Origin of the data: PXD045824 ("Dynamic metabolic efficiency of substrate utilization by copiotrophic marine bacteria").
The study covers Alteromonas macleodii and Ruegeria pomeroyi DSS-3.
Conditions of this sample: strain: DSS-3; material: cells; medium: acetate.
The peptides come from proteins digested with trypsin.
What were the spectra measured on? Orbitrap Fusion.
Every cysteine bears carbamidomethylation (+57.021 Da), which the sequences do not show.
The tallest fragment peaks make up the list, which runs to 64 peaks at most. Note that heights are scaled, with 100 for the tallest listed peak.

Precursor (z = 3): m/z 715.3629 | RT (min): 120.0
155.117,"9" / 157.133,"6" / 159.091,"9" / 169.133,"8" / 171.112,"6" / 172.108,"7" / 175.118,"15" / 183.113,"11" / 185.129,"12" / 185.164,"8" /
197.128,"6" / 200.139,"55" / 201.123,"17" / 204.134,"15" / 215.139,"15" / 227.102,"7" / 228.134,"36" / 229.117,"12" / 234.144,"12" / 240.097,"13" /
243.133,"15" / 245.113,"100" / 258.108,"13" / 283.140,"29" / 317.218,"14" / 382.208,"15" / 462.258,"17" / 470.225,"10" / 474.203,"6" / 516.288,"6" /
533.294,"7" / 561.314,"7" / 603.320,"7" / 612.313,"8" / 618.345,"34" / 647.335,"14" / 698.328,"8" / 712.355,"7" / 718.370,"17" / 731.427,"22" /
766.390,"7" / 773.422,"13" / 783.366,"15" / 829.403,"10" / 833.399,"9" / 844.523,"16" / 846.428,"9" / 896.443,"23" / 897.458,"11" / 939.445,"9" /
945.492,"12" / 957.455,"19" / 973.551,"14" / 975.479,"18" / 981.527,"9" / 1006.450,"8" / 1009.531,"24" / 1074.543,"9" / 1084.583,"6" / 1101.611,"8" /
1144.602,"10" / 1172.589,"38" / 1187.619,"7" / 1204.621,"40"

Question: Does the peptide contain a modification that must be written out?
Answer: No, there is none to report.

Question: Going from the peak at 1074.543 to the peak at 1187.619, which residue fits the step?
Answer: Observed difference: 113.076. Matching residue: leucine or isoleucine (L/I). Residue mass: 113.084.

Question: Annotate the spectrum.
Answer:
m/z 204.13: y2
m/z 215.14: a2
m/z 243.13: b2
m/z 317.22: y3
m/z 533.29: y5
m/z 647.34: y6
m/z 718.37: y7
m/z 829.40: y8-NH3
m/z 846.43: y8
m/z 939.45: b9-H2O
m/z 957.46: b9
m/z 975.48: y9
m/z 1074.54: y10
m/z 1187.62: y11

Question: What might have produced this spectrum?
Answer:
1) LEEQDGLTAIVEQANSELGK (99%)
Another precursor seems to contribute: DAIRDPDLIYPGQVFTVPE, 3+, precursor 715.70. Ions: y2 245.11, b7 783.37, b8 896.44, b9 1009.53, b10 1172.59